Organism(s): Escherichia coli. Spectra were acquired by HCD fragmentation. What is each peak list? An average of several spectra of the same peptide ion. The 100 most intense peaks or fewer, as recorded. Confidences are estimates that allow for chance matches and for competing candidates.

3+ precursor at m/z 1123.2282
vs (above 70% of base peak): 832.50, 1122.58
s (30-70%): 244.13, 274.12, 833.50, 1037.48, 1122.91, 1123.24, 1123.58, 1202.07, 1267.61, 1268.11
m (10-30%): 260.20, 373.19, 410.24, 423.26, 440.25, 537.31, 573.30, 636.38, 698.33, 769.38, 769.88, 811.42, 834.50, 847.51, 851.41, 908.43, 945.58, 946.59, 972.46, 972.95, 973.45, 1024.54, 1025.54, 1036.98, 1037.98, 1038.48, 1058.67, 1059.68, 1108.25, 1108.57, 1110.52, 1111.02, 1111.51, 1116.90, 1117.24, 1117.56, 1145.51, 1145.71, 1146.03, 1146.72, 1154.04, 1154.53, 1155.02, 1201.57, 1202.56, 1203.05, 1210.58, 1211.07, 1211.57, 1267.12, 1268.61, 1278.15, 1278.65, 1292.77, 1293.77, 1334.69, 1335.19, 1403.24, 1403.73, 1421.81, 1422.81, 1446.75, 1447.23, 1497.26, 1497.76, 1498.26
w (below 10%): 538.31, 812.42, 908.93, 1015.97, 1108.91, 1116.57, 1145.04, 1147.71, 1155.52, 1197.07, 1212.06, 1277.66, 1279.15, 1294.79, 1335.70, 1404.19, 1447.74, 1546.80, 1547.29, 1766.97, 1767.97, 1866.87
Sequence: (+45.99)-VMVTSHLGRPTEGEYNEEFSLLPVVNYLK
Estimated probability: 90%
Modified residues: methylthio (MMTS) blocking on the N-terminus | Elemental formula: C151H235N37O46S2 | Monoisotopic mass: 3366.6628 Da | Explained intensity: 33% | Bonds covered: 11 of 28 | Source protein: Phosphoglycerate kinase (pgk, P0A799) | Residues: 54-82 | Protein's organism: Escherichia coli
Peak assignments: y2 at 260.20; PVVN internal at 410.24; y3 at 423.26; y4 at 537.31; y4 isotope at 538.31; PVVNY internal at 573.30; y5 at 636.38; y7 at 832.50; y7 isotope at 833.50; y7 2nd isotope at 834.50; y8 at 945.58; y8 isotope at 946.59; y9 at 1058.67; y9 isotope at 1059.68; parent³⁺ at 1123.24; parent³⁺ isotope at 1123.58; y10 at 1145.71; y10 isotope at 1146.72; y10 2nd isotope at 1147.71; y22²⁺ at 1277.66; y22²⁺ isotope at 1278.15; y22²⁺ 2nd isotope at 1278.65; y22²⁺ 3rd isotope at 1279.15; y11 at 1292.77; y11 isotope at 1293.77; y11 2nd isotope at 1294.79; y12 at 1421.81; y12 isotope at 1422.81